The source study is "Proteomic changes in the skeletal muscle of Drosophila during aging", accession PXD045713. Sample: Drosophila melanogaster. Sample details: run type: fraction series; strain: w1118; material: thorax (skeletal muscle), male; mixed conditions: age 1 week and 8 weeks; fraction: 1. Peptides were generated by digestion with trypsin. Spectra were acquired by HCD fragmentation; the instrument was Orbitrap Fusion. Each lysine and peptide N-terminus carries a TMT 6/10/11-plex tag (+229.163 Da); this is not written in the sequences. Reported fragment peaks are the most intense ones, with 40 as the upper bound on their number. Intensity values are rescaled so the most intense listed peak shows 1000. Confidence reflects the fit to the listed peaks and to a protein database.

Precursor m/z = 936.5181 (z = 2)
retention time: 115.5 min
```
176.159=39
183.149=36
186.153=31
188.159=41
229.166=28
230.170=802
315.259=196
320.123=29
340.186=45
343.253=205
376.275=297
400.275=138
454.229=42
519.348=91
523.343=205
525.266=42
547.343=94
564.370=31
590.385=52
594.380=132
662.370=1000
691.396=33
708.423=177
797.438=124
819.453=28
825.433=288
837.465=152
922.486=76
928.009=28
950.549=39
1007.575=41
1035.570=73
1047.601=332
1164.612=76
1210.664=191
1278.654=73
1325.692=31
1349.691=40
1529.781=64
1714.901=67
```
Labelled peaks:
376.28  y1+ +K
523.34  y2+ +F
594.38  y3+ +A
708.42  y4+ +N
837.47  y5+ +E
950.55  y6+ +I
1047.60  y7+ +P
1210.66  y8+ +Y
1325.69  y9+ +D
1529.78  y11+ +GF
343.25  b1+ +I
400.28  b2+ +G
547.34  b3+ +F
662.37  b4+ +D
825.43  b5+ +Y
922.49  b6+ +P
1035.57  b7+ +I
1164.61  b8+ +E
1278.65  b9+ +N
1349.69  b10+ +A
691.40  y4-NH3+
819.45  y5-H2O+
315.26  a1+
519.35  a3+
797.44  a5+
1007.58  a7+
928.01  parent-NH3++
320.12  GFD internal
340.19  PIE internal
454.23  PIEN internal
525.27  PIENA internal
230.17  whole tag
Candidates, best first:
  IGFDYPIENAFK [99%]
Formula: C84[13C]8H136N16[15N]2O23 | Monoisotopic mass: 1871.0235 Da | Precursor error: -1.0 ppm | Share of listed intensity explained: 94% | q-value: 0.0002 | Taxon: Drosophila melanogaster | Residues the ladder does not order: none